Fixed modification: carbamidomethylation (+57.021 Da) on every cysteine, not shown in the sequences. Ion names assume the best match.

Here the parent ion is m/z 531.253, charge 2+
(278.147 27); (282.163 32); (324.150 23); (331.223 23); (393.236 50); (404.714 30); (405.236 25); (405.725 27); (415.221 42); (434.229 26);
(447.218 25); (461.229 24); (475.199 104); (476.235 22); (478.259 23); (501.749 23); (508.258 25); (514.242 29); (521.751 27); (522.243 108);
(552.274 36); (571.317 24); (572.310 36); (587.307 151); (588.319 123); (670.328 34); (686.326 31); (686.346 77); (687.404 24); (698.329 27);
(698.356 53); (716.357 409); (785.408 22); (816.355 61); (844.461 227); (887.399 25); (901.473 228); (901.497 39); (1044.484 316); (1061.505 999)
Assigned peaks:
ion	m/z
y3+	393.236
b4+	475.199
prec-H2O++	522.243
y5+	587.307
y6-H2O+	698.329
y6+	716.357
b7+	816.355
y7+	844.461
b8+	887.399
y8+	901.473
prec+	1061.505
ID: CGKEGHFAR
Estimated probability: 99%
Formula: C44H68N16O13S
Matched intensity: 65%
Observed mass: 1060.491 Da
Order taken from the database: G5-H6

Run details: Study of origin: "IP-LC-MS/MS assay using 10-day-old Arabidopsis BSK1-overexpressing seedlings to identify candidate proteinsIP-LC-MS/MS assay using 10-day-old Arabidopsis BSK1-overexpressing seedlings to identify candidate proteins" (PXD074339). This sample is of Arabidopsis thaliana origin. Recorded for this sample: material: seedlings; time: 10 days; extract: anti-GFP immunoprecipitation. For digestion, trypsin was used. Instrument and fragmentation method: timsTOF Pro, CID.